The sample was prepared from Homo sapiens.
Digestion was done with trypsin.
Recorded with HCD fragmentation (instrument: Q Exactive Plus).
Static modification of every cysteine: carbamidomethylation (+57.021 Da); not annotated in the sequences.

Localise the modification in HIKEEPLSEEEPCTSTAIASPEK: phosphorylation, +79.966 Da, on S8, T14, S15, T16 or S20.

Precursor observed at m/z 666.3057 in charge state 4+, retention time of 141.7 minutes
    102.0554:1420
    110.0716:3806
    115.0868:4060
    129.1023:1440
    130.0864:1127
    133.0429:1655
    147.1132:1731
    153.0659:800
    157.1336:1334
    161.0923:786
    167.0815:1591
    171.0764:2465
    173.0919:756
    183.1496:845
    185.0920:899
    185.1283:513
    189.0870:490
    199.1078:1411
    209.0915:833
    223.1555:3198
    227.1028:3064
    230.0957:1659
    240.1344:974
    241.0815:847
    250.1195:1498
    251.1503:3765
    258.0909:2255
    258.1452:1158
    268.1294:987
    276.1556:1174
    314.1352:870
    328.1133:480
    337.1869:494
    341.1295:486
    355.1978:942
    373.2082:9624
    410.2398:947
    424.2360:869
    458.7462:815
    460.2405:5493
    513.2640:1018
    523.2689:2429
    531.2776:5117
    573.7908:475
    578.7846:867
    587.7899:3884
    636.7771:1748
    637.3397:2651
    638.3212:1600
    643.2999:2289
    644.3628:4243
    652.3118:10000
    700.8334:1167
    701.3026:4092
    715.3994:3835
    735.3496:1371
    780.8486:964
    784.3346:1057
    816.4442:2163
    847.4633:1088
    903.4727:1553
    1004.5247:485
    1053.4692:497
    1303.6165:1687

Position of the modification: S8. Written out: HIKEEPLS(+79.97)EEEPCTSTAIASPEK. The ion evidence from b10^2 at 636.7771, b11^2 at 701.3026 and y10 at 1004.5247 matches a modified S8 and not a modification on T14. A modification at S8 accounts for b10^2 at 636.7771, b11^2 at 701.3026 and y9 at 903.4727, whereas one at S15 does not. Placement on S8 fits b10^2 at 636.7771, b11^2 at 701.3026 and y8 at 816.4442; placement on T16 does not.

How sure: 0.99
Fragment annotation:
147.11 y1 +K
276.16 y2 +E
373.21 y3 +P
460.24 y4 +S
531.28 y5 +A
644.36 y6 +I
715.40 y7 +A
816.44 y8 +T
903.47 y9 +S
1004.52 y10 +T
251.15 b2 +HI
637.34 b5 +KEE
847.46 b7 +PL
424.24 b7^2
636.78 b10^2 +S(+79.97)EE
701.30 b11^2 +E
129.10 y1-H2O
130.09 y1-NH3
258.15 y2-H2O
355.20 y3-H2O
513.26 y5-H2O
458.75 b8-H3PO4^2
523.27 b9-H3PO4^2
587.79 b10-H3PO4^2
1303.62 b11-H3PO4
652.31 b11-H3PO4^2
700.83 b12-H3PO4^2
780.85 b13-H3PO4^2
223.16 a2
157.13 AI-CO internal
161.09 TS-CO internal
167.08 SP-H2O internal
171.08 TS-H2O internal
173.09 TA internal
185.09 SP internal
185.13 AI internal
189.09 TS internal
199.11 EP-CO internal
209.09 EP-H2O internal
227.10 EP internal
230.10 PC-CO internal
258.09 PC internal
314.14 SPE internal
102.06 imm E
110.07 imm H
133.04 imm C(cam)